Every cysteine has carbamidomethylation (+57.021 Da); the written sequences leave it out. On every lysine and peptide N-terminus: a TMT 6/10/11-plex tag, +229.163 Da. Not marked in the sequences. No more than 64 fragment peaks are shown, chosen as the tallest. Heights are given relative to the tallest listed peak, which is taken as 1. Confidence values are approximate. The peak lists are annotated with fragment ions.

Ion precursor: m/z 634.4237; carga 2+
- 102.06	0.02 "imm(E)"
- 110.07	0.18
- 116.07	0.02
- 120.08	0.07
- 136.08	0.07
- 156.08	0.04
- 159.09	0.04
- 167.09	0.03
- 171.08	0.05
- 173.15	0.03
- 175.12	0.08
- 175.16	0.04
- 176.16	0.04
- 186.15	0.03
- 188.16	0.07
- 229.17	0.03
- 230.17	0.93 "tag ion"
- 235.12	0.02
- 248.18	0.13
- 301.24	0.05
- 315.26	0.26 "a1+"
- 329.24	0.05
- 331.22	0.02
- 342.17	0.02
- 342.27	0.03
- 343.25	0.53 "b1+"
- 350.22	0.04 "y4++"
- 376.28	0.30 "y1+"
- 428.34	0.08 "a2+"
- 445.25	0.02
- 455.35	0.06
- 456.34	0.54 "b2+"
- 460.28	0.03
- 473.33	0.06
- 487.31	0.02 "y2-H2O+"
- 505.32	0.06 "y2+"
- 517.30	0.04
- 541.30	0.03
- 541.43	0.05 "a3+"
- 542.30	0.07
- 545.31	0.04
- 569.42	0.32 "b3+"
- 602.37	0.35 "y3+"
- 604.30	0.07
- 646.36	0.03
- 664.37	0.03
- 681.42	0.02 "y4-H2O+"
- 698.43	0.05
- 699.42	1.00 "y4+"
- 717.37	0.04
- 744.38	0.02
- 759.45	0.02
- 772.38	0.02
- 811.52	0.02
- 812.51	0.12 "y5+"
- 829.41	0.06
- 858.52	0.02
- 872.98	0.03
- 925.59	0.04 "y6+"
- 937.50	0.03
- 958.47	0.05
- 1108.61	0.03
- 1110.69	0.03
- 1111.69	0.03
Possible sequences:
- IILPPEK	0.99
Elemental formula: C55[13C]8H108N10[15N]2O14; Precursor error: +0.9 ppm; Explained intensity: 69%; Backbone bonds with an ion: 6 of 6; Source protein: Elongation factor Tu, mitochondrial (TUFM, P49411); Location: 392-398; Protein's organism: Homo sapiens; Precursor neutral mass: 1266.833 Da; Order not fixed by the main ion series: none

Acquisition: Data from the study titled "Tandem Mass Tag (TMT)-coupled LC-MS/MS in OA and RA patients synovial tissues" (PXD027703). The biological material was derived from Homo sapiens. Recorded for this sample: run type: fraction series; material: synovial tissue; mixed groups: rheumatoid arthritis pools and osteoarthritis pools; extract: high pH reversed-phase peptide fraction. Cleavage enzyme: trypsin. These are HCD spectra acquired on Q Exactive.